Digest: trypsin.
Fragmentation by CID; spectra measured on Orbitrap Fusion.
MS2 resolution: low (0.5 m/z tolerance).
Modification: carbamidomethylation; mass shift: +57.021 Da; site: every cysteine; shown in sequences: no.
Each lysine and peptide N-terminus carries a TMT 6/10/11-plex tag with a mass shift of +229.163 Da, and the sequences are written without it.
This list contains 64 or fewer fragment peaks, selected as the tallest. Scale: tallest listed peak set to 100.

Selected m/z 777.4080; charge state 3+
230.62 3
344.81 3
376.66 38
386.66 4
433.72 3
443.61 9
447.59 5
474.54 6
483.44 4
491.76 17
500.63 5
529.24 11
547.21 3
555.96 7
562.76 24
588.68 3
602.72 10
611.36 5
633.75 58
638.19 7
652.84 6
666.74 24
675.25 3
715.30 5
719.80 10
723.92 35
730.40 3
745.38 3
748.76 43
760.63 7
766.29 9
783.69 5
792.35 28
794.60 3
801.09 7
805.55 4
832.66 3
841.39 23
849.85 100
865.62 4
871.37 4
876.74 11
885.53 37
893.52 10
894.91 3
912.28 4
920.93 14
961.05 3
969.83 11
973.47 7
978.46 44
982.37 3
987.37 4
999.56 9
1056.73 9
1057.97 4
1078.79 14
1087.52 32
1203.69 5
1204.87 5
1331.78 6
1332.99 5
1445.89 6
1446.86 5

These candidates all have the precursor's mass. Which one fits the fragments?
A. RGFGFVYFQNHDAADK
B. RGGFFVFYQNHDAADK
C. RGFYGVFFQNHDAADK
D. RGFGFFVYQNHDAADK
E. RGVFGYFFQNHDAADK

A fits best.

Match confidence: confident, 99%
Explained peaks:
m/z 376.66: y1
m/z 386.66: b1
m/z 443.61: b2
m/z 447.59: b6^2
m/z 491.76: y2
m/z 500.63: y7^2
m/z 529.24: b7^2
m/z 562.76: y3 or a3
m/z 602.72: b8^2
m/z 633.75: y4
m/z 638.19: y9^2
m/z 666.74: b9^2
m/z 719.80: y10^2
m/z 748.76: y5
m/z 792.35: b11^2
m/z 794.60: b5
m/z 849.85: b12^2
m/z 871.37: y13^2
m/z 920.93: b14^2
m/z 973.47: y15^2
m/z 978.46: b15^2
m/z 999.56: y7
m/z 1056.73: b7
m/z 1445.89: b10
m/z 1446.86: b10 iso1